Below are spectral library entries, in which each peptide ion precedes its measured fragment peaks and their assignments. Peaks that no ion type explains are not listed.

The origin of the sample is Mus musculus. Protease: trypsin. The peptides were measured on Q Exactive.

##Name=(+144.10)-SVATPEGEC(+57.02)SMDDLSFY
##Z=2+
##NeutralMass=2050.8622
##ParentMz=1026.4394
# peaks
	104.053,6% (imm(M))
	120.081,95% (imm(F))
	133.043,11% (imm(C(cam)))
	136.075,10% (imm(Y))
	145.108,7% (intact tag)
	182.081,16% (y1)
	187.071,6% (internal-EG)
	199.108,7% (internal-TP)
	201.124,8% (internal-LS)
	204.148,5% (a1)
	207.113,53% (internal-SF-CO)
	227.103,14% (internal-PE)
	231.061,5% (internal-DD)
	232.140,32% (b1)
	235.107,10% (internal-SF)
	248.070,8% (internal-C(+57.02)S)
	284.124,14% (internal-PEG)
	303.216,12% (a2)
	329.150,14% (y2)
	331.209,41% (b2)
	334.107,8% (internal-SMD)
	362.101,10% (internal-MDD)
	374.252,13% (a3)
	385.171,10% (internal-TPEG)
	402.246,100% (b3)
	413.165,30% (internal-PEGE)
	449.132,6% (internal-SMDD)
	475.301,12% (a4)
	485.284,100% (b4-H2O)
	494.140,6% (internal-C(+57.02)SMD)
	503.294,64% (b4)
	729.392,17% (b6)
	786.412,8% (b7)
	915.453,13% (b8)
	1075.480,7% (b9)
	1162.516,7% (b10)
Confidence: firm

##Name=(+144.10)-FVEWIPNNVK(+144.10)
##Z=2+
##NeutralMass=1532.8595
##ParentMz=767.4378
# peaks
	120.081,25% (imm(F))
	145.108,47% (intact tag)
	159.092,10% (imm(W))
	264.183,10% (a1)
	291.215,70% (y1)
	292.178,34% (b1)
	326.146,24% (internal-PNN)
	390.283,23% (y2)
	391.246,15% (b2)
	425.214,9% (internal-PNNV)
	492.294,9% (a3)
	504.328,14% (y3)
	520.289,77% (b3)
	618.371,9% (y4)
	678.374,14% (a4)
	698.396,17% (y5-NH3)
	706.370,20% (b4)
	715.423,100% (y5)
	828.507,11% (y6)
	1126.579,12% (b8-H2O)
Confidence: firm

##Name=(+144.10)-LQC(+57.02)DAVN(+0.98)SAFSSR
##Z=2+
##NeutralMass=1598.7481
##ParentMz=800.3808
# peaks
	112.087,3% (imm(R-NH3))
	120.081,8% (imm(F))
	145.108,22% (intact tag)
	158.092,8% (y1-NH3)
	175.071,2% (internal-SS)
	175.119,22% (y1)
	230.198,8% (a1)
	245.124,7% (y2-NH3)
	256.093,4% (internal-N(+0.98)SA-H2O)
	258.193,12% (b1)
	262.151,4% (y2)
	274.103,3% (internal-N(+0.98)SA)
	276.065,2% (internal-C(+57.02)D)
	306.145,4% (internal-SAF)
	332.156,9% (y3-NH3)
	347.102,6% (internal-C(+57.02)DA)
	349.183,11% (y3)
	386.251,7% (b2)
	393.177,3% (internal-SAFS)
	479.225,6% (y4-NH3)
	496.250,4% (y4)
	518.288,4% (a3)
	546.282,4% (b3)
	567.288,5% (y5)
	636.310,9% (y6-H2O)
	637.295,3% (y6-NH3)
	644.286,3% (b4-NH3)
	654.321,100% (y6)
	661.310,30% (b4)
	732.347,17% (b5)
	751.341,4% (y7-H2O)
	752.322,7% (y7-NH3)
	769.350,33% (y7)
	831.417,4% (b6)
	868.415,6% (y8)
	939.451,16% (y9)
	946.443,2% (b7)
	1054.481,4% (y10)
	1214.509,5% (y11)
	1325.545,4% (y12-NH3)
	1342.571,4% (y12)
Confidence: firm

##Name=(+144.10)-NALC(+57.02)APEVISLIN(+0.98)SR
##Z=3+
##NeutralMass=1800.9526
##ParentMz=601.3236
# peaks
	145.109,30% (intact tag)
	158.092,19% (y1-NH3)
	175.119,98% (y1)
	262.150,100% (y2)
	298.139,13% (internal-APE)
	377.178,14% (y3)
	443.274,23% (b3)
	490.264,15% (y4)
	603.304,27% (b4)
	603.350,17% (y5)
	674.342,92% (b5)
	690.377,77% (y6)
	803.464,35% (y7)
	900.434,50% (b7)
Confidence: firm